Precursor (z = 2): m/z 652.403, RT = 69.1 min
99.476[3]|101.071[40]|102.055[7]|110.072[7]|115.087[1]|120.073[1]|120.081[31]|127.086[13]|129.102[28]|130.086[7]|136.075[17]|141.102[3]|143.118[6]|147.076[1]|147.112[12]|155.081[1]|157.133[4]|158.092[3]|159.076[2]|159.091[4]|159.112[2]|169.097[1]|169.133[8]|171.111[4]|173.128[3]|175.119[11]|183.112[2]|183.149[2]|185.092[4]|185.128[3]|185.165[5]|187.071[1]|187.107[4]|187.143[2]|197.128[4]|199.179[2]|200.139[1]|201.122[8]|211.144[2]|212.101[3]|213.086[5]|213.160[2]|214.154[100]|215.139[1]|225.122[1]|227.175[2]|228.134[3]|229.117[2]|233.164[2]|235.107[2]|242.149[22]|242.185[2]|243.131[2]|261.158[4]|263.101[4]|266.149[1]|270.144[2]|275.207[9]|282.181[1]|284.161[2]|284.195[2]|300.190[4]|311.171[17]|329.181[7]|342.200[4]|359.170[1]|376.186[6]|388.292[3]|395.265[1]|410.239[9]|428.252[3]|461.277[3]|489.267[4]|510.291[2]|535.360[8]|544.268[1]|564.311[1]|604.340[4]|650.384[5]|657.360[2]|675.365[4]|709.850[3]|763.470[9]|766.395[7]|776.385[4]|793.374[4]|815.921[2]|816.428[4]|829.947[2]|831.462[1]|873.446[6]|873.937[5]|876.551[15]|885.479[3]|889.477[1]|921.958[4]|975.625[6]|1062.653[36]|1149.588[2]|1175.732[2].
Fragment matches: a1 at 101.071, imm. F at 120.081, y1-H2O at 129.102, y1-NH3 at 130.086, y1 at 147.112, internal-SV-CO at 159.112, internal-SV-H2O at 169.097, internal-LS-CO at 173.128, internal-LS-H2O at 183.112, internal-VL-CO at 185.165, internal-SV at 187.107, internal-LL-CO at 199.179, internal-LS at 201.122, internal-VL at 213.160, a2 at 214.154, internal-LL at 227.175, internal-LD at 229.117, internal-FL-CO at 233.164, internal-DF-CO at 235.107, b2 at 242.149, internal-LK at 242.185, internal-FL at 261.158, internal-DF at 263.101, y2 at 275.207, internal-LSV-H2O at 282.181, internal-LSV at 300.190, b3-H2O at 311.171, b3 at 329.181, internal-LLD at 342.200, internal-LDF at 376.186, y3 at 388.292, b4-H2O at 410.239, b4 at 428.252, internal-LLDF at 489.267, y4 at 535.360, y5 at 650.384, y6 at 763.470, y7 at 876.551, y8 at 975.625, y9 at 1062.653, y10 at 1175.732
Match: [+57.0215]-ALSVLLDFLKK (confidence 80%); anything else (confidence 20%)
Precursor neutral mass: 1302.791 Da

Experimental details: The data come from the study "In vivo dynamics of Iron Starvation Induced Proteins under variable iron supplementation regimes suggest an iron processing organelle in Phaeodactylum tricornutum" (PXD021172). Organism(s): Phaeodactylum tricornutum. Sample details: material: cells. Proteins were proteolysed with trypsin. The mass spectrometer used for acquisition was Q Exactive Plus.